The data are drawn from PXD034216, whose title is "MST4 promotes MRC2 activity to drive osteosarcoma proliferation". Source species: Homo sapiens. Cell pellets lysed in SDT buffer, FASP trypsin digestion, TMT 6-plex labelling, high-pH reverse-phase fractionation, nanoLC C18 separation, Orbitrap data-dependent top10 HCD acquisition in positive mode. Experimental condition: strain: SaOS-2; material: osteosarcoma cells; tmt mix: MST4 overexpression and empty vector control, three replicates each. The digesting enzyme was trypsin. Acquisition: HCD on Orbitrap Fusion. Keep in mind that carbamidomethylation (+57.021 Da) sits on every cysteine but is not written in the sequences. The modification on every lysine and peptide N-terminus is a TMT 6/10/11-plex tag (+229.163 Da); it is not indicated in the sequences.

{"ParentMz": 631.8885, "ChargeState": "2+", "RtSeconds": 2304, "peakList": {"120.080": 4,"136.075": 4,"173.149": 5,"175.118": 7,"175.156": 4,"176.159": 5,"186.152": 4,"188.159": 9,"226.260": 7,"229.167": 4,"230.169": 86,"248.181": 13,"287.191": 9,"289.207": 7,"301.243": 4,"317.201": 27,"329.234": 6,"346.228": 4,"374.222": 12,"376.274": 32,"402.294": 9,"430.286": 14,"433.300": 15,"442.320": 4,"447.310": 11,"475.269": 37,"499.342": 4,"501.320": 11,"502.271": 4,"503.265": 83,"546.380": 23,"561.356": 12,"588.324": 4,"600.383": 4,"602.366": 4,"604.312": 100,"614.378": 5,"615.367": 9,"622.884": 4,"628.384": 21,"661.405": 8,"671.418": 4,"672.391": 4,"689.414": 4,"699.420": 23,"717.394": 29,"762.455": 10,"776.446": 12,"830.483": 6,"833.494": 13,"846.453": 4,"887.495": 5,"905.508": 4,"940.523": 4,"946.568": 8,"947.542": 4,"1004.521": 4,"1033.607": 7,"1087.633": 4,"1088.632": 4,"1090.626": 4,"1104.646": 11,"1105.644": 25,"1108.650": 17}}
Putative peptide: SIATDLGK - 99%
PTMs: only the fixed ones; Calculated monoisotopic mass: 1261.7647 Da; Backbone bonds with an ion: 7 of 7; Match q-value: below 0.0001; Source protein: Protein NPAT (NPAT, Q14207); Residues: 1031-1038; Order not fixed by the main ion series: none
Annotated peaks: tag ion (230.169), y1 (376.274), b5 (717.394), b1 (317.201), y3 (546.380), y2 (433.300), b2 (430.286), y6 (833.494), b3 (501.320), y5 (762.455), a2 (402.294), y4 (661.405), y7 (946.568), a1 (289.207), b6 (830.483), b7 (887.495), parent-H2O^2 (622.884), b4 (602.366)